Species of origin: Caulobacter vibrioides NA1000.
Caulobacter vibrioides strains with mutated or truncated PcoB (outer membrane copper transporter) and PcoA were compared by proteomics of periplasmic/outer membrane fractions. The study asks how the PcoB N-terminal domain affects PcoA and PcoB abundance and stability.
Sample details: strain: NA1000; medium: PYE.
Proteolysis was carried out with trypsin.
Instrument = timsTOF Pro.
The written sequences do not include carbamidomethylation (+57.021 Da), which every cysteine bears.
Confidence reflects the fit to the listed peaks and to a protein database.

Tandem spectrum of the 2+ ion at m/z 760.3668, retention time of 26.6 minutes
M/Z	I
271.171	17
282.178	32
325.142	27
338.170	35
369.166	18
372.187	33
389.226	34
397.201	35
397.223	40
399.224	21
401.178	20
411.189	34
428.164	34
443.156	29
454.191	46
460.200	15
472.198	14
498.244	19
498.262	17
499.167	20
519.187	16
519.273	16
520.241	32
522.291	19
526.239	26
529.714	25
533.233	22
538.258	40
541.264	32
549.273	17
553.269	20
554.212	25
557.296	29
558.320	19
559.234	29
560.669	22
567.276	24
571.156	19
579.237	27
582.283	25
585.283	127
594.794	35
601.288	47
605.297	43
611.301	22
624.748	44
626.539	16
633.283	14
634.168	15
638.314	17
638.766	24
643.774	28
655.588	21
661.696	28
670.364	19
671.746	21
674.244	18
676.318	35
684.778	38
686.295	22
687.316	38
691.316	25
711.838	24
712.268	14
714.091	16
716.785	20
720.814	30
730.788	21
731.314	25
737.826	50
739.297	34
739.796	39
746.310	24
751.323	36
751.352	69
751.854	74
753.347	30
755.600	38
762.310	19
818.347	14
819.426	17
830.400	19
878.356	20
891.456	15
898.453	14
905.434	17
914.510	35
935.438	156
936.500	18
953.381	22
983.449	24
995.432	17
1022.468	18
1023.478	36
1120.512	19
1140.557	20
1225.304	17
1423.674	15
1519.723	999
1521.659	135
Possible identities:
* PAIDTSPSFSPDGTK: confident
PTMs: none; Calculated monoisotopic mass: 1518.7202 Da; Error: -0.8 ppm; Explained intensity: 42%; Backbone bonds with an ion: 7 of 14; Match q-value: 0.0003; Protein's organism: Caulobacter vibrioides; Precursor neutral mass: 1518.719 Da; Order taken from the database: P7-S8, F9-K15
Peak labels:
282.178	b3
397.201	b4
411.189	y8-NH3++
498.244	b5
567.276	b6-H2O
585.283	b6
676.318	y13++
711.838	y14++
751.352	y7
751.854	prec-NH3++
935.438	y9
1022.468	y10
1519.723	prec